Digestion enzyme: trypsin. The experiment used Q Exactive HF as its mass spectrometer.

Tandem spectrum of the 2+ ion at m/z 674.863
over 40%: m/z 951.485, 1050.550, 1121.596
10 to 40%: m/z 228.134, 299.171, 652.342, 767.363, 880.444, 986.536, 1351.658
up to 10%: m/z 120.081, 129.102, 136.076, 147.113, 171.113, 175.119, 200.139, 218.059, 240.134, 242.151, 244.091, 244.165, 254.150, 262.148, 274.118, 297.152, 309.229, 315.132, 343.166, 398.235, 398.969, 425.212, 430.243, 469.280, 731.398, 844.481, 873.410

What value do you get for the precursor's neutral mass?
In daltons, 1347.711, from (m/z − 1.00728) × 2.

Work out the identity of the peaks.
175.119,y1
262.148,y2
425.212,y3
652.342,y5
767.363,y6
880.444,y7
951.485,y8
1050.550,y9
1121.596,y10
228.134,b2
299.171,b3
398.235,b4
469.280,b5
200.139,a2
171.113,int. AV
242.151,int. AVA
244.091,int. DQ
136.076,imm Y

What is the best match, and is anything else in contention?
NLAVAIDQVYSR (99%)

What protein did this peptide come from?
30S ribosomal protein 3, chloroplastic (CHLRE_02g083950v5, A8I8A3), residues 213 to 224.

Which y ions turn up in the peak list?
y1, y2, y3, y5, y6, y7, y8, y9 and y10.